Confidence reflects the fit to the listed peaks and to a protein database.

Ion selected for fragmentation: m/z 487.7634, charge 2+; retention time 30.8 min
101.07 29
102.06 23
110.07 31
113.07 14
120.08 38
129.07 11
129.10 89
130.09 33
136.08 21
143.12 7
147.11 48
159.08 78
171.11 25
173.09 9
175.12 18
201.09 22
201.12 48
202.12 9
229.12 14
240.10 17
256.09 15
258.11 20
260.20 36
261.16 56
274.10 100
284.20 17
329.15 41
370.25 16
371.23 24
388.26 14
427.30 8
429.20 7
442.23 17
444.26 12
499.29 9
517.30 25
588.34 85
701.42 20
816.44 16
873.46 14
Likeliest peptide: TGDIAEQLK [0.99]
Mods: none
Molecular formula: C41H71N11O16
Mass error: +4.3 ppm
Explained intensity: 76%
Measured neutral mass: 973.512 Da
Assigned peaks:
101.07 29 imm Q
102.06 23 imm E
110.07 31 none
113.07 14 none
120.08 38 none
129.07 11 none
129.10 89 y1-H2O
130.09 33 y1-NH3
136.08 21 none
143.12 7 none
147.11 48 y1
159.08 78 b2
171.11 25 none
173.09 9 int(AE-CO)
175.12 18 none
201.09 22 int(AE)
201.12 48 int(DI-CO)
202.12 9 none
229.12 14 int(DI)
240.10 17 int(EQ-H2O)
256.09 15 b3-H2O
258.11 20 int(EQ)
260.20 36 y2
261.16 56 none
274.10 100 b3
284.20 17 none
329.15 41 int(AEQ)
370.25 16 y3-H2O
371.23 24 y3-NH3
388.26 14 y3
427.30 8 none
429.20 7 int(DIAE)
442.23 17 int(IAEQ)
444.26 12 none
499.29 9 y4-H2O
517.30 25 y4
588.34 85 y5
701.42 20 y6
816.44 16 y7
873.46 14 y8

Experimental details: Sample conditions: material: cell pellet. The protein sample was treated with trypsin for digestion. Instrument of acquisition: Q Exactive.